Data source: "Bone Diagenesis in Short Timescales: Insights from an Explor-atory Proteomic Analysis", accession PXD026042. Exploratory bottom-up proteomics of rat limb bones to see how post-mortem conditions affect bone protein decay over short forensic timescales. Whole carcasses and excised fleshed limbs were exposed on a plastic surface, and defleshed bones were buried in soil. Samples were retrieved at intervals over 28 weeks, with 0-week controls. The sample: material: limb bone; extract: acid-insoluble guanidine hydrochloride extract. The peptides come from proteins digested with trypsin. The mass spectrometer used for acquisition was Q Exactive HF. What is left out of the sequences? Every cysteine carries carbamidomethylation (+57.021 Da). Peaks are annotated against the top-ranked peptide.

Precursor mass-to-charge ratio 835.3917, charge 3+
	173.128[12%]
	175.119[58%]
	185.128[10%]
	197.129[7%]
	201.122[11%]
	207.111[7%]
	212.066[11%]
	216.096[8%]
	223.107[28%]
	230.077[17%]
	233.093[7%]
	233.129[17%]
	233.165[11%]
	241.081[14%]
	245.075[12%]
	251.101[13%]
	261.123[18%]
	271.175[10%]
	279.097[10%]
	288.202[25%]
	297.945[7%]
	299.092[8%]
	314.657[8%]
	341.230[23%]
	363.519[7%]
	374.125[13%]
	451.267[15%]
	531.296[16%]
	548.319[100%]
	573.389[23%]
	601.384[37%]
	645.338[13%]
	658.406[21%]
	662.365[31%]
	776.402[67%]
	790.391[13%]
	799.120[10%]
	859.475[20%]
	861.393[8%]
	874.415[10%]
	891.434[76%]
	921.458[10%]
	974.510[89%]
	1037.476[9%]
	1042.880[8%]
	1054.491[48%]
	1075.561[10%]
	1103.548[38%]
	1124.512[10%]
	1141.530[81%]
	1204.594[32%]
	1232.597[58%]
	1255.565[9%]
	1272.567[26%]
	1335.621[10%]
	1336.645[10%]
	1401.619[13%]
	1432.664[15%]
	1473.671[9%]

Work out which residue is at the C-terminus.
Arginine (R).

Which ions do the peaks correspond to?
175.119  y1
185.128  b2
223.107  int SY-CO
230.077  int ND
233.093  int SY-H2O
233.129  int PY-CO
245.075  int DE
251.101  int SY
261.123  int PY
271.175  y2-NH3
279.097  int YD
288.202  y2
341.230  b3
451.267  y3
531.296  y4-NH3
548.319  y4
573.389  a5
601.384  b5
645.338  y5-NH3
658.406  b6
662.365  y5
776.402  y6
859.475  b8
874.415  y7-NH3
891.434  y7
974.510  b9
1037.476  y8-NH3
1054.491  y8
1075.561  a10
1103.548  b10
1124.512  y9-NH3
1141.530  y9
1204.594  a11
1232.597  b11
1272.567  y10
1401.619  y11
1432.664  b13-H2O

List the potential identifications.
* AIRFLGSNDEEMSYDNNPYIR, probability 0.99

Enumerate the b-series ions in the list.
b2, b3, b5, b6, b8, b9, b10 and b11.

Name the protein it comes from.
Collagen alpha-1(V) chain (Col5a1, Q9JI03, Rattus norvegicus), residues 1765 to 1785 (shared; other genes: 1).

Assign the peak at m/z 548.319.
What appears at m/z 548.319 is y4, namely the last 4 residues (PYIR), charge 1+.